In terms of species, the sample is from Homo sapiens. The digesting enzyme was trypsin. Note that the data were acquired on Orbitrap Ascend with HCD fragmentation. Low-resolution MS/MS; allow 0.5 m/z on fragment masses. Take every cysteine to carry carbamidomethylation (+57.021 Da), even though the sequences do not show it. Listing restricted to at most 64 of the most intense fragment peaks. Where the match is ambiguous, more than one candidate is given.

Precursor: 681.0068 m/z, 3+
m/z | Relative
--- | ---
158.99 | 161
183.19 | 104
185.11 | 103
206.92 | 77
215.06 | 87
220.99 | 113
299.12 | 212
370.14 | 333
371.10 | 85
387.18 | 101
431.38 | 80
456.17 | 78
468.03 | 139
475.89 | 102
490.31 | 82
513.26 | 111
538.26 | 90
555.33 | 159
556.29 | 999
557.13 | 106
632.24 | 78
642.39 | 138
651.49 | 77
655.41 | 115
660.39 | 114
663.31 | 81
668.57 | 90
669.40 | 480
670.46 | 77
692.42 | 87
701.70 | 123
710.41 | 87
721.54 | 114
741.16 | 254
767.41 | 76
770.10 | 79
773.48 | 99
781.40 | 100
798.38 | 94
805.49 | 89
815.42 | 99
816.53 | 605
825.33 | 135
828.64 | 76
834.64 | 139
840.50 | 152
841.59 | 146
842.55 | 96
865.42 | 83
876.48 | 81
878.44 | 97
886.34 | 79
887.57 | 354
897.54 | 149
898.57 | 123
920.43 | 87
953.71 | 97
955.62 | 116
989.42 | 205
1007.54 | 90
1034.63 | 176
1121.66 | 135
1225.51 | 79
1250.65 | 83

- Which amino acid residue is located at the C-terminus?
  R = arginine.

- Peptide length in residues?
  Residue count: 19.

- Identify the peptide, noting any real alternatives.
  LSASSLTMESFAFLWAGGR[Label:13C(6)15N(4)]
Match probability: 99%
Alternatives: -

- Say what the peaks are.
  158.99 immonium W, 183.19 b2-H2O, 185.11 y1, 299.12 y3, 370.14 y4, 371.10 y4+i, 538.26 y5-H2O, 556.29 y5, 557.13 y5+i, 632.24 a7, 642.39 b7-H2O, 651.49 y6-H2O, 660.39 b7, 669.40 y6, 670.46 y6+i, 773.48 b8-H2O, 798.38 y14^2 or y7-H2O, 816.53 y7, 887.57 y8, 920.43 b9, 1007.54 b10, 1034.63 y9, 1121.66 y10, 1225.51 b12, 1250.65 y11

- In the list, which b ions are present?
  b7, b9, b10 and b12.